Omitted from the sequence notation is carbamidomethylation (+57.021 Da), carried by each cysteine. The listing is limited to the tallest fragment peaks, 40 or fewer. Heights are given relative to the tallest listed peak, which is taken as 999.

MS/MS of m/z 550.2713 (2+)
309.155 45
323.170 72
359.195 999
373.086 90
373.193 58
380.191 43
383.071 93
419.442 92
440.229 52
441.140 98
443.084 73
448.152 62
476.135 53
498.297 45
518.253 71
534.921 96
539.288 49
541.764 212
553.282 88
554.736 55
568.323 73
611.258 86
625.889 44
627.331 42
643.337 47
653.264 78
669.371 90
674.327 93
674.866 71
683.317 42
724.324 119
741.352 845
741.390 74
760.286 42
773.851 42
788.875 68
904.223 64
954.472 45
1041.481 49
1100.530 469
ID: RGEPVSDPDK (prob. 90%)
Share of listed intensity explained: 46% | Cleavages seen: 3 of 9 | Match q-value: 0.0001 | From protein: Peptidyl-prolyl cis-trans isomerase (BruAb1_1099, Q57D44) | Location: 149-158 | Taxon: Brucella abortus | Neutral mass: 1098.528 Da | Order taken from the database: R1-P4, S6-D7, P8-K10
Fragment assignments:
359.20 y3
440.23 b4
539.29 b5
541.76 prec-NH3++
724.32 b7-NH3
741.35 b7

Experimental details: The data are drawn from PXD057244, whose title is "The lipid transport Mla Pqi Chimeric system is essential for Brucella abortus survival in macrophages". This one is from Brucella abortus. The sample: material: cell lysate; extract: Strep-tag affinity pull-down of MpcA (MagStrep XT beads). Proteins were cut into peptides with trypsin. The mass spectrometer was timsTOF Pro.